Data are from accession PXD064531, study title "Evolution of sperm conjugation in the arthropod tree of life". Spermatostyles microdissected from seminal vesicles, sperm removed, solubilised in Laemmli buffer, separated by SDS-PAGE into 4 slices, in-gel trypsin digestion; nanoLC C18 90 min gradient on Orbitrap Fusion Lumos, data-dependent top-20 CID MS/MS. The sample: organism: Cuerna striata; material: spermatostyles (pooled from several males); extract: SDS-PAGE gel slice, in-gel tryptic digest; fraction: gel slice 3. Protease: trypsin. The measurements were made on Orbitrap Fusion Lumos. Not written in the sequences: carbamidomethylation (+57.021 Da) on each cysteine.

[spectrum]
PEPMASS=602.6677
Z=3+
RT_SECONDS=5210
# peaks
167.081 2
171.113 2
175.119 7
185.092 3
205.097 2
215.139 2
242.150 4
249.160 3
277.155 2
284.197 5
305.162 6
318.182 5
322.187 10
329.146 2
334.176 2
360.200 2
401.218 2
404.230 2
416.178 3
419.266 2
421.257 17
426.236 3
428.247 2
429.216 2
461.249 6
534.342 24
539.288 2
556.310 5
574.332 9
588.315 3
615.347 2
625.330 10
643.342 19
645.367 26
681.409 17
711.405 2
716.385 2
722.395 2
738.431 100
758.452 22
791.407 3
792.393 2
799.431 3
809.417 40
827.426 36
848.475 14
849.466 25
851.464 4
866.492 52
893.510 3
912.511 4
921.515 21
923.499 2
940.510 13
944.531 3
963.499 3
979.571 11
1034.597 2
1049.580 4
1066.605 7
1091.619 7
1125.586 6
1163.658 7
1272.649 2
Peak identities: 175.119 y(1) +R | 322.187 y(2) +F | 421.257 y(3) +V | 534.342 y(4) +L | 681.409 y(5) +F | 738.431 y(6) +G | 866.492 y(7) +Q | 979.571 y(8) +L | 1066.605 y(9) +S | 1163.658 y(10) +P | 428.247 b(4) | 556.310 b(5) +Q | 643.342 b(6) +S | 827.426 b(8) +PS | 940.510 b(9) +L | 1125.586 b(11) +QG | 1272.649 b(12) +F | 305.162 y(2)-NH3 | 404.230 y(3)-NH3 | 849.466 y(7)-NH3 | 1049.580 y(9)-NH3 | 539.288 b(5)-NH3 | 625.330 b(6)-H2O | 809.417 b(8)-H2O | 615.347 a(6) | 799.431 a(8) | 912.511 a(9) | 167.081 internal SP-H2O | 185.092 internal SP | 205.097 internal GF | 242.150 internal LQ | 318.182 internal GFL | 329.146 internal AEQ | 416.178 internal AEQS | 426.236 internal PSLQ
Best hit: KVAEQSPSLQGFLVFR, 0.99
Molecular formula: C83H132N22O23
Theoretical neutral mass: 1804.9836 Da
Measured neutral mass: 1804.981 Da
Stretches of unproven order: K1-E4
Apparently also in the isolation window: LGLYLALTGQR [z=2] - 171.113 b(2) | 284.197 b(3) | 360.200 y(3) | 461.249 y(4) | 574.332 y(5) | 645.367 y(6) | 758.452 y(7) | 921.515 y(8) | 1034.597 y(9) | 1091.619 y(10)